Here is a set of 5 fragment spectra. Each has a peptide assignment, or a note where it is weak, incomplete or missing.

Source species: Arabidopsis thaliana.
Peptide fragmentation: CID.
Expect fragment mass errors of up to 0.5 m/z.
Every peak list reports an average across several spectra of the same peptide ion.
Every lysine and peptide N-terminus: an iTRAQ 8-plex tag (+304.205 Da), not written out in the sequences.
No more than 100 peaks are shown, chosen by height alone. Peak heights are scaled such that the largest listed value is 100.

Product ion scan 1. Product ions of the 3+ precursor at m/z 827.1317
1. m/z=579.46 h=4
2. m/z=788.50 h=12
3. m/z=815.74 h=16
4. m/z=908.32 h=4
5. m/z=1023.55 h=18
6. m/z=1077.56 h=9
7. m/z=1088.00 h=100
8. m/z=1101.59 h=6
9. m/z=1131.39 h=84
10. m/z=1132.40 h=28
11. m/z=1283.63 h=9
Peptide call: GNESYEDAIEALKK
Posterior probability: 0.60
Could also be: something else, 0.40
Labelled peaks: b9 (1283.63)

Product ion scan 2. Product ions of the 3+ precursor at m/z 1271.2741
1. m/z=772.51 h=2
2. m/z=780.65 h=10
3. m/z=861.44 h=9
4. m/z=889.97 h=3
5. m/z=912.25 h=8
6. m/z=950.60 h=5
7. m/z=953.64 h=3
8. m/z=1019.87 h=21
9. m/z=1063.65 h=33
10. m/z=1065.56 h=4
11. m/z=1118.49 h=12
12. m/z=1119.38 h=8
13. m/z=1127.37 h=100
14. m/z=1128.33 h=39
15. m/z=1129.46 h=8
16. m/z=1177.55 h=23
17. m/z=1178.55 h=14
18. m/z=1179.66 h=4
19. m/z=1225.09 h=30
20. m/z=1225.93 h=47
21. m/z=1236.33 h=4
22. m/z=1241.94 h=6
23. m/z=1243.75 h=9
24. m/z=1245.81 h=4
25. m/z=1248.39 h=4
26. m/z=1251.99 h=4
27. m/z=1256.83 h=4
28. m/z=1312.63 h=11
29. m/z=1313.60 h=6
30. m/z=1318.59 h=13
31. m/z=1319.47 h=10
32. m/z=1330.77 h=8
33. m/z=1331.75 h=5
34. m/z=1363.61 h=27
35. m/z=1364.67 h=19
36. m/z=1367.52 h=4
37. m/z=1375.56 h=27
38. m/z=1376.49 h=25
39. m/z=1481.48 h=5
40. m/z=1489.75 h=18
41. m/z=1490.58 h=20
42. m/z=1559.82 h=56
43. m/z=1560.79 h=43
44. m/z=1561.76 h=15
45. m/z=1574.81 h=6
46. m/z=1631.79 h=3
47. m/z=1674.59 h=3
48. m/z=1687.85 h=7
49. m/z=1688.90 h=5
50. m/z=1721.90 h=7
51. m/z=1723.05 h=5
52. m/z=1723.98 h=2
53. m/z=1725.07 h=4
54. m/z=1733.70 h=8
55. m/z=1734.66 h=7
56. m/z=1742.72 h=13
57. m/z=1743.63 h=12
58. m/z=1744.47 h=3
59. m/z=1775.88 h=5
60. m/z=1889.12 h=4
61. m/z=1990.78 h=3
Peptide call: YRPASSYNSPFFTTNSGAPVWNNN(deam)SSMTVGPR
Posterior probability: 0.55
Could also be: YRPASSYNSPFFTTNSGAPVWN(deam)NNSSMTVGPR, 0.20; YRPASSYNSPFFTTNSGAPVWNN(deam)NSSMTVGPR, 0.15
The fragments leave the site open.
Labelled peaks for the first candidate: y10 (1063.65), y11 (1177.55), y12 (1363.61), y14 (1559.82), y14^2 (780.65), y16 (1687.85), y23^2 (1241.94), b8 (1243.75), b9 (1330.77), b11 (1574.81), b12 (1721.90), b13^2 (912.25), b15^2 (1019.87), b18^2 (1127.37), b20^2 (1225.09), b21^2 (1318.59), b22^2 (1375.56), b24^2 (1489.75), b29^2 (1742.72), b9-H2O (1312.63), b12^2 or b5-H2O (861.44), b18-H2O^2 or b18-NH3^2 (1118.49), y11 isotope (1178.55), b9 isotope (1331.75), y12 isotope (1364.67), y14 isotope (1560.79), y16 isotope (1688.90), b12 isotope (1723.05)

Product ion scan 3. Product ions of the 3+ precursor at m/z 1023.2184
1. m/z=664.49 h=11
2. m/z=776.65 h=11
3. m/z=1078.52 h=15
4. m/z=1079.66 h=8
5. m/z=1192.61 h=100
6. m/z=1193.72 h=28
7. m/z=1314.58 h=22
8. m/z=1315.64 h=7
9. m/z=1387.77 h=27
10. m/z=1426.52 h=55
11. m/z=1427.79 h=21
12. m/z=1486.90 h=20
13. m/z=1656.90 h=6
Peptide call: EAQDTATGIPVVNDSTWDSLVLK
Posterior probability: 0.60
Could also be: something else, 0.40
Labelled peaks: y4 (776.65), b8 (1078.52), b11 (1387.77), b12 (1486.90), b8 isotope (1079.66)

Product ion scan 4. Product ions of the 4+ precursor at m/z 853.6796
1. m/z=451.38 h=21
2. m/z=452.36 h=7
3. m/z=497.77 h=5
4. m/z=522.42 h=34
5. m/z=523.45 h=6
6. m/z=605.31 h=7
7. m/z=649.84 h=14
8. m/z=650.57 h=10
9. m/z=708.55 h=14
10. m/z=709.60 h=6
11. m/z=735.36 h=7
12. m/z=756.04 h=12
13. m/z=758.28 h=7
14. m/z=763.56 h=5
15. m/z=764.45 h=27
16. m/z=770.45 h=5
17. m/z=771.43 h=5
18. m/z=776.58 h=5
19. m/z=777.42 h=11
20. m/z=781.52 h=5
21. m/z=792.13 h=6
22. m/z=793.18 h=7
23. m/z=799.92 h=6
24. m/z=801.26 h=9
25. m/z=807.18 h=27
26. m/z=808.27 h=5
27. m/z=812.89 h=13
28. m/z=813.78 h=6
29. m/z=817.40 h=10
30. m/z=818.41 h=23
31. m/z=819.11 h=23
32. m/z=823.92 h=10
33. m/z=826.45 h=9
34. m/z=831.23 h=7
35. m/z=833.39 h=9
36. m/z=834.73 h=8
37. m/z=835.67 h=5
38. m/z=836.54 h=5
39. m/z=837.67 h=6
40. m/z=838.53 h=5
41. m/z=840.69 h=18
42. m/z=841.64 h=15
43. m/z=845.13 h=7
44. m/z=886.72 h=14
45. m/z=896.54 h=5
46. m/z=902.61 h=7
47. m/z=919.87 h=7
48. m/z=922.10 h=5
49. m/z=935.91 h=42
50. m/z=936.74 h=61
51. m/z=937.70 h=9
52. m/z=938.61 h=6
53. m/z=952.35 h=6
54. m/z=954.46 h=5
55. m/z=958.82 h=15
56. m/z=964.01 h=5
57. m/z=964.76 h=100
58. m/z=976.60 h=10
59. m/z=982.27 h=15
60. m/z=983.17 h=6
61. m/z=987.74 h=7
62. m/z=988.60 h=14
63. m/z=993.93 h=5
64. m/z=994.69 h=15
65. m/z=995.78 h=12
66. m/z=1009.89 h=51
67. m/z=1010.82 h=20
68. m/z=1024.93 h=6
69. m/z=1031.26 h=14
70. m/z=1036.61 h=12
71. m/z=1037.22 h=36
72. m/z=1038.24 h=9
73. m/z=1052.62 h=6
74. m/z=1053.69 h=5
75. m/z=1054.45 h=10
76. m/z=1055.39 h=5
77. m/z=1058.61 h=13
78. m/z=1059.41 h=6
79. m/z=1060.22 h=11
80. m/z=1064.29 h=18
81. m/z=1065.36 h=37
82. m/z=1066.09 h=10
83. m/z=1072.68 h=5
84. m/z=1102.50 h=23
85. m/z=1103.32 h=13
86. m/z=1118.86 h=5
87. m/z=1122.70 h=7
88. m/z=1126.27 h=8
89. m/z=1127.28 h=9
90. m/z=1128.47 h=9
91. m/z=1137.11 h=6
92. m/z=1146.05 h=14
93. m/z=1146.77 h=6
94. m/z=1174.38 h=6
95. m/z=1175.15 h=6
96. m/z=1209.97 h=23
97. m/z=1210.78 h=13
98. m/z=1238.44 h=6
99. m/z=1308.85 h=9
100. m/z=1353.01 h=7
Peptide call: SGPYGQTFRPDNFVFGQ(deam)SGAGNNWAK
Posterior probability: 0.40
Could also be: SGPYGQTFRPDNFVFGQSGAGNN(deam)WAK, 0.40; SGPYGQTFRPDNFVFGQSGAGN(deam)NWAK, 0.15
The fragments leave the site open.
Labelled peaks for the first candidate: y1 (451.38), y2 (522.42), y3 (708.55), y5 (936.74), b9^2 (649.84), b11^2 (756.04), b13^2 (886.72), b14^2 (935.91), b15^2 (1009.89), b17^2 (1102.50), b18^2 (1146.05), y6-NH3 (976.60), y1 isotope (452.36), y2 isotope (523.45), y5 isotope (937.70)

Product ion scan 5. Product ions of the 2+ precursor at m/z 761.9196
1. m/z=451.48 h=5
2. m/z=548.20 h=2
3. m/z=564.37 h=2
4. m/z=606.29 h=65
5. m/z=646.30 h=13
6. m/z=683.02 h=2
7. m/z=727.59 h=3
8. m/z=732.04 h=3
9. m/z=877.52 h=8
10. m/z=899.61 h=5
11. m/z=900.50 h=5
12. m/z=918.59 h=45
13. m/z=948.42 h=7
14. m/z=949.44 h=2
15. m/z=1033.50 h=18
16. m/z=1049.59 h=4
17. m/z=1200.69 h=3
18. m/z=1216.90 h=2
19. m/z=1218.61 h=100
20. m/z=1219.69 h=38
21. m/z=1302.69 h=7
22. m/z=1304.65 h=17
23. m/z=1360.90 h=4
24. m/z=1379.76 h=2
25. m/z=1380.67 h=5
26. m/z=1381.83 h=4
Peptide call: WDSALATWLR
Posterior probability: 0.90
Labelled peaks: y5 (646.30), b2 (606.29), b5 (877.52), b6 (948.42), b7 (1049.59), y8-H2O (899.61), y8-NH3 (900.50), b6 isotope (949.44)